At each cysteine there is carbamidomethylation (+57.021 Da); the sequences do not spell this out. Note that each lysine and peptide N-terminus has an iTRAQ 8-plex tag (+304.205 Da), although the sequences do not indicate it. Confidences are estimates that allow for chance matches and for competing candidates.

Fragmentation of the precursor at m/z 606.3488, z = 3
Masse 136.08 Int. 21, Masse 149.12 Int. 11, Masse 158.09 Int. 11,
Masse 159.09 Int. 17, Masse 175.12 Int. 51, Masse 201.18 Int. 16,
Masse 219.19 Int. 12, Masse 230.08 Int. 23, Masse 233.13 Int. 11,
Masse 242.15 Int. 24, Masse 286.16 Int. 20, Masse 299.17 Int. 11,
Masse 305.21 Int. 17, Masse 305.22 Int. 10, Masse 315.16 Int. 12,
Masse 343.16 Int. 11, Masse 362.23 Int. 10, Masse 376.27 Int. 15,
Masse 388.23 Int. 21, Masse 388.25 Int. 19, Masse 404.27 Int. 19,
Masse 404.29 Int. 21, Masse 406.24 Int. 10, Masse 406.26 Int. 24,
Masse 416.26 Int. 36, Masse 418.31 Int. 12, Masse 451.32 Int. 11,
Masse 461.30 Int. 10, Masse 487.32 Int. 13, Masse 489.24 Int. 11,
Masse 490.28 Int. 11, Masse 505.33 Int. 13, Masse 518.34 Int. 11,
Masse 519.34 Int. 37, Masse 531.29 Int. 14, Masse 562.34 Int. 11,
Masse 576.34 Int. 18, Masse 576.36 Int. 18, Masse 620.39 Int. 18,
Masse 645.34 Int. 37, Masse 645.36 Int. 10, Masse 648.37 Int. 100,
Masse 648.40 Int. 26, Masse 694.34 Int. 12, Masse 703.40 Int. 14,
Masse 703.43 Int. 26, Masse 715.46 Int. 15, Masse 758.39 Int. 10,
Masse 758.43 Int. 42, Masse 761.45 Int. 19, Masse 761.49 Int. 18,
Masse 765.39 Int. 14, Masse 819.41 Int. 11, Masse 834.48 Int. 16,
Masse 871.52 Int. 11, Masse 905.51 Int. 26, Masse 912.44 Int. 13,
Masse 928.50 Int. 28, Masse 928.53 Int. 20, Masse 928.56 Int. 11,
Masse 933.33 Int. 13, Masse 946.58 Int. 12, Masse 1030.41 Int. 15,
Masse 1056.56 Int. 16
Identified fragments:
158.09 → y1-NH3
175.12 → y1
286.16 → y2-NH3
299.17 → internal-LQG
343.16 → internal-IND
406.26 → b1
416.26 → y3
519.34 → b2
531.29 → y4
620.39 → a3
645.34 → y5
648.37 → b3
871.52 → b5-H2O
928.53 → y8
1056.56 → y9
Assignment: TLELQGLINDLQR (0.99)
Modified residues: only the fixed ones
Chemical formula: C72[13C]7H137N22[15N]O25
Mass error: -6.3 ppm
Share of listed intensity explained: 35%
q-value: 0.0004
Source protein: SH3 domain-containing protein (DSP, A0ABI7XPD1)
Protein positions: 1772-1784
Protein's organism: Felis catus
Observed mass: 1816.025 Da

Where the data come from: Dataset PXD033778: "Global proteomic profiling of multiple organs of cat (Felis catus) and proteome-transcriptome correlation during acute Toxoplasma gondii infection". Sample from Felis catus. Experimental condition: time: 7 days post-infection. Protease: trypsin. The instrument was TripleTOF 5600.